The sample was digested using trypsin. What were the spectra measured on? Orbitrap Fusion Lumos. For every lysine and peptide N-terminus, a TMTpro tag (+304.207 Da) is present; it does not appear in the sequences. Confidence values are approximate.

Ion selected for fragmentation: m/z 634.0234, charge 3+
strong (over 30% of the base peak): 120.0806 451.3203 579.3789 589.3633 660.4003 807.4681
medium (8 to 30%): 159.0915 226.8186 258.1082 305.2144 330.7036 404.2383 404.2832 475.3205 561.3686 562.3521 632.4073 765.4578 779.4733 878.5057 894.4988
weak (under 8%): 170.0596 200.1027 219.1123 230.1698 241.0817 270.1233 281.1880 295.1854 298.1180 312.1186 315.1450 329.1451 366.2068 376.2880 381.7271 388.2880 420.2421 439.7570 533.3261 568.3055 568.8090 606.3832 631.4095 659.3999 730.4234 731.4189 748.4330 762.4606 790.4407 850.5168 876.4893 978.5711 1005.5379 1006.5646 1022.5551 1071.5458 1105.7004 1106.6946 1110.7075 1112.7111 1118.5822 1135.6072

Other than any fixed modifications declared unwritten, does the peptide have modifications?
No, there is none to report.

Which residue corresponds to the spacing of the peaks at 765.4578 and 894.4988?
The separation is 129.0410, consistent with glutamate (E) at residue mass 129.0426.

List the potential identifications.
VANAFAQEWQK
Assignment confidence: very high
Other candidates: none

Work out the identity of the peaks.
120.08 -> F immonium, 159.09 -> W immonium, 200.10 -> int. AQ, 219.11 -> int. AF, 258.11 -> int. QE, 305.21 -> cleaved tag, 315.15 -> int. WQ, 329.15 -> int. AQE, 376.29 -> a1, 404.28 -> b1, 451.32 -> y1, 475.32 -> b2, 561.37 -> a3, 562.35 -> y2-NH3, 579.38 -> y2, 589.36 -> b3, 632.41 -> a4, 660.40 -> b4, 748.43 -> y3-NH3, 765.46 -> y3, 779.47 -> a5, 790.44 -> b5-NH3, 807.47 -> b5, 850.52 -> a6, 876.49 -> y4-H2O, 878.51 -> b6, 894.50 -> y4, 978.57 -> a7, 1005.54 -> y5-NH3, 1006.56 -> b7, 1022.56 -> y5, 1118.58 -> b8-NH3, 1135.61 -> b8

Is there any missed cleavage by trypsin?
No.

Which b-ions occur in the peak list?
b1, b2, b3, b4, b5, b6, b7 and b8.

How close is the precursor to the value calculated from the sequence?
The calculated m/z comes out at 634.0239, for an error of -0.8 ppm.